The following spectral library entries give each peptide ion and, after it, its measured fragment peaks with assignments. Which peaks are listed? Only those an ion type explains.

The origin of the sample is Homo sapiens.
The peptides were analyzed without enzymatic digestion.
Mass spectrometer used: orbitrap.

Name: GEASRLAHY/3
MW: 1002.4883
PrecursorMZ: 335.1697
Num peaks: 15
84.045 15 immonium E-H2O
86.097 8 immonium L/I
102.055 18 immonium E
110.072 46 immonium H
136.076 25 immonium Y
159.076 41 a2
182.081 8 y1
187.071 19 b2
209.103 4 internal AH
319.139 9 y2
428.262 5 internal ASRL
464.735 4 y8-H2O(2+)
659.363 5 y5
746.393 27 y6
817.430 100 y7
Assignment confidence: confident, 99%

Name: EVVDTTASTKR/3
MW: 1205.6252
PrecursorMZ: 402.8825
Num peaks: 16
159.077 10 internal AS
175.120 43 y1
187.108 23 internal VD-CO
189.088 21 internal ST
199.072 11 internal DT-H2O
201.124 52 a2
211.108 7 b2-H2O
215.103 18 internal VD
217.083 14 internal DT
323.189 8 y6-H2O(2+)
491.295 65 y4
562.332 89 y5
663.380 100 y6
764.428 54 y7
861.443 33 y8-H2O
879.454 66 y8
Assignment confidence: confident, 99%

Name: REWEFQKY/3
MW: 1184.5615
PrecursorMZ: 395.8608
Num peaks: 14
120.081 100 immonium F
136.076 30 immonium Y
159.092 37 immonium W
182.082 16 y1
258.158 11 a2
276.135 11 internal FQ
286.152 40 b2
310.177 31 y2
420.226 10 y3-H2O
421.209 16 y3-NH3
444.238 76 a3
472.231 30 b3
573.280 35 a4
601.274 40 b4
Assignment confidence: confident, 99%

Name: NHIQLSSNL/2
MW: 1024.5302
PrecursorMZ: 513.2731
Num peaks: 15
84.045 9 immonium Q-NH3
86.097 100 immonium L/I
87.056 9 a1
101.072 8 immonium Q
110.072 6 immonium H
132.102 27 y1
175.072 6 internal SS
242.150 10 internal IQ
246.145 6 y2
252.109 15 b2
365.193 15 b3
493.252 28 b4
606.337 23 b5
675.359 5 b6-H2O
693.368 10 b6
Assignment confidence: confident, 99%

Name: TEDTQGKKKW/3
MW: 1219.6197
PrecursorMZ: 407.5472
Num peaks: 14
101.071 8 immonium Q
102.055 5 immonium E
159.092 15 immonium W
203.103 31 a2
205.097 10 y1
213.087 4 b2-H2O
231.097 10 b2
333.192 5 y2
646.403 8 y5
875.508 21 y7
972.525 14 y8-H2O
990.536 100 y8
1101.568 39 y9-H2O
1119.578 62 y9
Assignment confidence: confident, 99%